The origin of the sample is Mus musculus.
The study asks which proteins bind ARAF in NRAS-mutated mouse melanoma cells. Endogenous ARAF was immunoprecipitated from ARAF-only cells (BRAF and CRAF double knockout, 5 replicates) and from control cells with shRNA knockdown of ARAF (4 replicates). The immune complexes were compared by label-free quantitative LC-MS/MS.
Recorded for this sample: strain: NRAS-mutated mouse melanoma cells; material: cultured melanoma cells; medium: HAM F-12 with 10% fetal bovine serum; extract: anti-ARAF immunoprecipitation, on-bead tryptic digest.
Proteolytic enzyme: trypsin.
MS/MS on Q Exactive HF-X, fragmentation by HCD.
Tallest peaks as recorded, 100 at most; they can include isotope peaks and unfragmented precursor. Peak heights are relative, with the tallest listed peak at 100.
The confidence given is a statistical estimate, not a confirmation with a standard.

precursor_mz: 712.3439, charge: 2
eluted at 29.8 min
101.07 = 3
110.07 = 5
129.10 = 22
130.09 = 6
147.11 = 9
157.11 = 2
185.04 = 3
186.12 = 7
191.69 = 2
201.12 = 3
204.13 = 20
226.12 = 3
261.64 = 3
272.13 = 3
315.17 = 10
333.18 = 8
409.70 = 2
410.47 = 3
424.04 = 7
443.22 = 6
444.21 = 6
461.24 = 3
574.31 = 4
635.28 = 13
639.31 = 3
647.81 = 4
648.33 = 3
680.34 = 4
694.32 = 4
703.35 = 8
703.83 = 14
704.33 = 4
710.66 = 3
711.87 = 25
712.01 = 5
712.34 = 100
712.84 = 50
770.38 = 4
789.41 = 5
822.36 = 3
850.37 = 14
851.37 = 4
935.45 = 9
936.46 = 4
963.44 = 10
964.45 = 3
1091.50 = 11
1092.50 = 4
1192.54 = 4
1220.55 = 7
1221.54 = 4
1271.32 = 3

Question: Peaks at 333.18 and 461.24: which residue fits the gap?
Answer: The match is glutamine (Q): gap 128.06, residue mass 128.06.

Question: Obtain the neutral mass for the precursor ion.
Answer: 1422.673 Da, where the mass equals 2 times (m/z − 1.00728).

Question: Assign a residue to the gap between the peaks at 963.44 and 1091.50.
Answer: A residue mass of 128.06, that of glutamine (Q), matches the observed gap of 128.06.

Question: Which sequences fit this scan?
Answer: RDFTDSQLQEGK
Reliability: 99%
Alternatives: none found

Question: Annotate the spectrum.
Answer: {"147.11": "y1", "204.13": "y2", "333.18": "y3", "461.24": "y4", "574.31": "y5", "789.41": "y7", "272.13": "b2", "635.28": "b5", "850.37": "b7", "963.44": "b8", "1091.50": "b9", "1220.55": "b10", "129.10": "y1-H2O", "130.09": "y1-NH3", "186.12": "y2-H2O", "315.17": "y3-H2O", "443.22": "y4-H2O", "444.21": "y4-NH3", "935.45": "a8", "703.35": "parent-H2O^2", "703.83": "parent-NH3^2", "712.34": "parent^2", "101.07": "imm. Q", "712.84": "parent^2 13C", "936.46": "a8 13C", "964.45": "b8 13C", "1092.50": "b9 13C"}

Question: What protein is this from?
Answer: Transgelin (Tagln, P37804), residues 161 to 172.

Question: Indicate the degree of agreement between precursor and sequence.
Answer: The error is -0.5 ppm, given a calculated m/z of 712.3442.

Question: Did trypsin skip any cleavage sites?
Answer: Total missed: 1 (after R1).